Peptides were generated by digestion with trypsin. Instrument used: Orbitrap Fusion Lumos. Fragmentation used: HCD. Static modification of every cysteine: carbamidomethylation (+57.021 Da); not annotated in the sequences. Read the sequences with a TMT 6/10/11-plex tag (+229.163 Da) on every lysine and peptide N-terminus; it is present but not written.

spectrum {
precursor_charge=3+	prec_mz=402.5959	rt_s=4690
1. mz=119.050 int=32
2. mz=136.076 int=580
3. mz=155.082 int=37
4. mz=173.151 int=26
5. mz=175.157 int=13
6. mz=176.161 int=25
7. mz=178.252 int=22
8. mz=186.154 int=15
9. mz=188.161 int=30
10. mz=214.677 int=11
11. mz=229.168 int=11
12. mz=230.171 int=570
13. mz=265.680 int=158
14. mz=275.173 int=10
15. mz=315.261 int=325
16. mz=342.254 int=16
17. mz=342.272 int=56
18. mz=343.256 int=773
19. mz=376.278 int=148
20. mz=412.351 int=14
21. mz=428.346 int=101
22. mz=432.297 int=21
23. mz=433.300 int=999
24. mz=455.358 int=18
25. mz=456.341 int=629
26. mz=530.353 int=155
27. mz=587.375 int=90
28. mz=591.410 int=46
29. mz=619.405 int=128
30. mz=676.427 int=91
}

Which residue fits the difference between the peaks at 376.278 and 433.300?
The residue matching the gap of 57.022 is glycine (G), residue mass 57.021.

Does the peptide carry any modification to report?
None to report.

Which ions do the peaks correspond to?
y1 376.278
y2 433.300
y3 530.353
y3++ 265.680
y4 587.375
b1 343.256
b2 456.341
b3 619.405
b4 676.427
a1 315.261
a2 428.346
a3 591.410
int GP 155.082
Imm-Y 136.076
tag ion 230.171

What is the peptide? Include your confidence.
IIYGPGK
Reliability: almost certain, 99%

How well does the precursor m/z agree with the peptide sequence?
From the calculated m/z, 402.5935, an error of +6.1 ppm follows.

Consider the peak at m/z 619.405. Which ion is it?
It is b3 at m/z 619.405: the first 3 residues (IIY), charge 1+.

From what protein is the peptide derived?
Glutamate dehydrogenase (Dhaf_4852, B8G0B1), residues 360 to 366.